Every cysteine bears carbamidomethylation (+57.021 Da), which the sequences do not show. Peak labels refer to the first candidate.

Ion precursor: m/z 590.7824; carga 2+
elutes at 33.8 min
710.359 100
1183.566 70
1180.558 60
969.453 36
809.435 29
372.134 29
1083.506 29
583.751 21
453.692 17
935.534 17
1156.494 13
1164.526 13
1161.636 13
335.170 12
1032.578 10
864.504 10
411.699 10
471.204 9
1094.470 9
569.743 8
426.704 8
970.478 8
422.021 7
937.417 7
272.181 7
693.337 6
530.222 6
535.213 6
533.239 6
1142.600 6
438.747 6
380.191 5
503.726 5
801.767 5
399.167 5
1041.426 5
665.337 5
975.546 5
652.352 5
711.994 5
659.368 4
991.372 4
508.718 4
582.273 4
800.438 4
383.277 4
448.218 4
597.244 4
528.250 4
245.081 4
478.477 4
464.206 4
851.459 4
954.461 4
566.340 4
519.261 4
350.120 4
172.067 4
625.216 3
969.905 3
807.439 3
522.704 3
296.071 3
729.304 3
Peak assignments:
710.359 → y6
809.435 → y7 +V
969.453 → y8 +C
1083.506 → y9 +N
372.134 → b3 +PNC
471.204 → b4 +V
693.337 → y6-NH3
582.273 → parent-NH3++
1180.558 → parent
Top hit: PNCVPSFGFR
Reliability: 80%
Alternative assignments: none in contention
Measured neutral mass: 1179.550 Da

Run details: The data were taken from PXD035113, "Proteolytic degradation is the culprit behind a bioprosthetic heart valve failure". Sampled organism(s): Homo sapiens. Digestion: trypsin. Instrument of acquisition: maXis.